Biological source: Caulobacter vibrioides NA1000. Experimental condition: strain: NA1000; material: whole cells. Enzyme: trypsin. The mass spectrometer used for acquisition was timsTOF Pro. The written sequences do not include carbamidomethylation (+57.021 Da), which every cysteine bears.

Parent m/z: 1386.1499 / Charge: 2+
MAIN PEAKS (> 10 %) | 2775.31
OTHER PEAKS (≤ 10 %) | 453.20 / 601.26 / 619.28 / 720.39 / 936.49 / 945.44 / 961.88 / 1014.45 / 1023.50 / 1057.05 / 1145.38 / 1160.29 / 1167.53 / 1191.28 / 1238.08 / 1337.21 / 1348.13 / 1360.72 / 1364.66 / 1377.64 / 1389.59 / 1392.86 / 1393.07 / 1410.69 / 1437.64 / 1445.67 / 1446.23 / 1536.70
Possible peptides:
- VPVMVGHSESVNVEFESPLDEDEAR	uncertain, 60%
Observed mass: 2770.285 Da
Peak labels: {"601.26": "y5-18", "619.28": "y5", "720.39": "b7", "1014.45": "y9-17", "1023.50": "b10", "1377.64": "prec-17^2+"}